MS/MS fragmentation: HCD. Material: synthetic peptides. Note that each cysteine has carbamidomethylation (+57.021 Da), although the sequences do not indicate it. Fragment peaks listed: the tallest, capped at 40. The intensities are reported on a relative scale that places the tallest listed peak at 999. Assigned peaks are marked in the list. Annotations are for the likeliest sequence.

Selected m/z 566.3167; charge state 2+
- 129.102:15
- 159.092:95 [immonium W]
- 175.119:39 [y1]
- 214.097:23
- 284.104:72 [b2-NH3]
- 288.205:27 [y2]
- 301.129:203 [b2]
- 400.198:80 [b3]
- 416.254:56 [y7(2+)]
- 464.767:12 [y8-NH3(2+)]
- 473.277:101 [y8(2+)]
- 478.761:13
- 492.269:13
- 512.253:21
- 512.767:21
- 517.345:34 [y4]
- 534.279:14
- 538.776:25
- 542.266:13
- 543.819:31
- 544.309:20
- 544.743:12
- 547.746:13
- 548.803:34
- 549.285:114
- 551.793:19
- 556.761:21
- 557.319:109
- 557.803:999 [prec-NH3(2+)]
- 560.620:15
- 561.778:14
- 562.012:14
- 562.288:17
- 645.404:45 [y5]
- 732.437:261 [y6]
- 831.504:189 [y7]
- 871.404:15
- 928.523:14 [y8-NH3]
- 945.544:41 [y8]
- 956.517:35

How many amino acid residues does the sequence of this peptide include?
Its length is 9 residues.

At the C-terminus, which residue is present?
That is arginine (R).

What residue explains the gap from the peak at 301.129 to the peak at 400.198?
The interval measures 99.069 and matches valine (V), residue mass 99.068.

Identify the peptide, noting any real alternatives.
WNVSQTKIR
Certainty: 99%

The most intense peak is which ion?
Assignment for m/z 557.803: prec-NH3(2+), i.e. the whole peptide after loss of ammonia.

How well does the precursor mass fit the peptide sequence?
theoretical_mz=566.3171; error=-0.7 ppm.